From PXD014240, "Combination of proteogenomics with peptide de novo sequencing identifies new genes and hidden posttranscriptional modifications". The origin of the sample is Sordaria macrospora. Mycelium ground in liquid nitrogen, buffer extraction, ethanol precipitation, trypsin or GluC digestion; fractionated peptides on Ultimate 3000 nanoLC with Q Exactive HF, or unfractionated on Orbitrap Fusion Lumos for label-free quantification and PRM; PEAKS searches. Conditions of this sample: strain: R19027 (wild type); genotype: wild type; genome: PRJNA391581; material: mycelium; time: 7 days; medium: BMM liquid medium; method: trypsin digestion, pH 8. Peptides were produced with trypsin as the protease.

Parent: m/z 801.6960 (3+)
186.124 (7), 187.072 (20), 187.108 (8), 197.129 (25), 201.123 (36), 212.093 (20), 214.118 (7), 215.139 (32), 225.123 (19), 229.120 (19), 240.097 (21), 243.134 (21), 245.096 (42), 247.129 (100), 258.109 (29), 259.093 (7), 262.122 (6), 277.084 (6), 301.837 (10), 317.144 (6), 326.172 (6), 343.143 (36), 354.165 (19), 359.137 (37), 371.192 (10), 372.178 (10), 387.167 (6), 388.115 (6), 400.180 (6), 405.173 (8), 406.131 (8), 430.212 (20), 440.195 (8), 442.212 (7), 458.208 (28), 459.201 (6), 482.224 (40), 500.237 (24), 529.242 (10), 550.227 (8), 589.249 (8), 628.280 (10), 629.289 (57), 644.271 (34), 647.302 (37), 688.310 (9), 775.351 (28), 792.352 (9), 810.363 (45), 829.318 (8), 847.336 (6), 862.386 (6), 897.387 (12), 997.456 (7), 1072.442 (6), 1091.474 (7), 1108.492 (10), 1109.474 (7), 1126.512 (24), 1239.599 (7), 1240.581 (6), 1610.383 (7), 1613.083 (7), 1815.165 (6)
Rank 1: EIEQFYSTQIEEM(+15.99)PMNVADL
Chance of being right: 55%
Other possibilities: EIEQFYSTQIEEMPM(+15.99)NVADL (prob. 35%)
Neutral mass: 2402.066 Da
Identified fragments for the leading candidate: 186.12 int NV-CO | 187.07 int AD | 214.12 int NV | 215.14 a2 | 225.12 b2-H2O | 229.12 y2-H2O | 240.10 int EQ-H2O | 243.13 b2 | 245.10 int M(+15.99)P | 247.13 y2 | 258.11 int EQ | 259.09 int EE | 277.08 int EM(+15.99) | 317.14 int STQ | 343.14 int PMN | 354.17 b3-H2O | 371.19 int IEQ | 372.18 b3 | 388.12 int EEM(+15.99)-H2O | 406.13 int EEM(+15.99) | 442.21 int PMNV | 482.22 b4-H2O | 500.24 b4 | 628.28 int PMNVAD | 629.29 b5-H2O | 647.30 b5 | 792.35 b6-H2O | 810.36 b6 | 897.39 b7 | 1108.49 b9-H2O | 1109.47 b9-NH3 | 1126.51 b9 | 1239.60 b10